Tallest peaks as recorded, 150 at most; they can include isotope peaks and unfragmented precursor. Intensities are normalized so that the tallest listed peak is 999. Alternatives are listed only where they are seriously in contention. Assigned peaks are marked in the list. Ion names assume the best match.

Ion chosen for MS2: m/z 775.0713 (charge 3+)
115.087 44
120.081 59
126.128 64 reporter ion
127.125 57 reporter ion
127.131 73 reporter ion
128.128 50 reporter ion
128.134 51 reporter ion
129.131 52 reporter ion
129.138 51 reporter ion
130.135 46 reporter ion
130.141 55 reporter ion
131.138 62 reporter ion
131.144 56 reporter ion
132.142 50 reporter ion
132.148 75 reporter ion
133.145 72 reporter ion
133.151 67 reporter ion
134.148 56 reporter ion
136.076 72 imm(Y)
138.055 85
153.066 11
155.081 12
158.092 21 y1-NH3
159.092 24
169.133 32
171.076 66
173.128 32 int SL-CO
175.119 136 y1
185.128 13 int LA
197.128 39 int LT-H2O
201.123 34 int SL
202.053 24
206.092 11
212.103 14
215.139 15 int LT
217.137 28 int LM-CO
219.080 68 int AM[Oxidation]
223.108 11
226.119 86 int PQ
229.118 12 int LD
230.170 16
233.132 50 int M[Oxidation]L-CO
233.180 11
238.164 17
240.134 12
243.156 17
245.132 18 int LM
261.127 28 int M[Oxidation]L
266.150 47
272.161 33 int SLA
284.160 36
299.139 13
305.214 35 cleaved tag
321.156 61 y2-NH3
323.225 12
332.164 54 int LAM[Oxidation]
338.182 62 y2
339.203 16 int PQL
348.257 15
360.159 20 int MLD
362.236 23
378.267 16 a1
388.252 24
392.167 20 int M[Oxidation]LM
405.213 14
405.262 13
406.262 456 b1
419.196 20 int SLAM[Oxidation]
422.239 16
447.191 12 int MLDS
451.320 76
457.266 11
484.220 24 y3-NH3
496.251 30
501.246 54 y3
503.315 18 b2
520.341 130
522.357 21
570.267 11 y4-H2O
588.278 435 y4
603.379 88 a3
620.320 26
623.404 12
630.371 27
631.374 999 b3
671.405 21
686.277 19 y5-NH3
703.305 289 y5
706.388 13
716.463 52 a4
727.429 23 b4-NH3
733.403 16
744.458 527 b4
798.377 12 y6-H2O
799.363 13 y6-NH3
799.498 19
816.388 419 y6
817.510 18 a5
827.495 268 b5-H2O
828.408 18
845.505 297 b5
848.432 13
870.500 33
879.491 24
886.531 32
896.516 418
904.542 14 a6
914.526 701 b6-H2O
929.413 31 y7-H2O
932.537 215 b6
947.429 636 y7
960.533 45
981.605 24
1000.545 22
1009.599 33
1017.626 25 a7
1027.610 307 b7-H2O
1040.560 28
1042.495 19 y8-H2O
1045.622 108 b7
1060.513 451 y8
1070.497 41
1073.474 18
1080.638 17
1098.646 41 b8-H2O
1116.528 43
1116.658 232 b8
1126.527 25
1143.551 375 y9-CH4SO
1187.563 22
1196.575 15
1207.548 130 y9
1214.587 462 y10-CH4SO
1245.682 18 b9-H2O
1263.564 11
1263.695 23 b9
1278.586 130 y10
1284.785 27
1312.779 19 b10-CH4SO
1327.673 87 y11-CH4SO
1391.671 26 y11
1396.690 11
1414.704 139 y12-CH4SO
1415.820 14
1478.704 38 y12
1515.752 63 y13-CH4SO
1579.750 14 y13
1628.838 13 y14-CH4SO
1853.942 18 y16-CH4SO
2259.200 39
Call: [TMTpro]-TPQLTSLAM[Oxidation]LMLDSYYR [confident]
PTMs: a TMTpro tag on the N-terminus and oxidation on M9
Monoisotopic mass: 2322.1924 Da
Mass error: -0.2 ppm
Intensity explained: 83%
Bond coverage: 16 of 16
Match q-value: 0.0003

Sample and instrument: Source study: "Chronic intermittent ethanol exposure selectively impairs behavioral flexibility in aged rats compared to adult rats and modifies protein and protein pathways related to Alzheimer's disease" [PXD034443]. The material is from Rattus norvegicus. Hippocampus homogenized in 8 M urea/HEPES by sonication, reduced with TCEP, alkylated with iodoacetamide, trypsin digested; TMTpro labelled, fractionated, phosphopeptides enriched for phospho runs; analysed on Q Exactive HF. The sample: material: hippocampus; time: young adult (8 weeks old at start); tmt mix: ethanol gavage and water gavage rats; fraction: 20. Protein digestion was performed with trypsin. MS used: Q Exactive HF.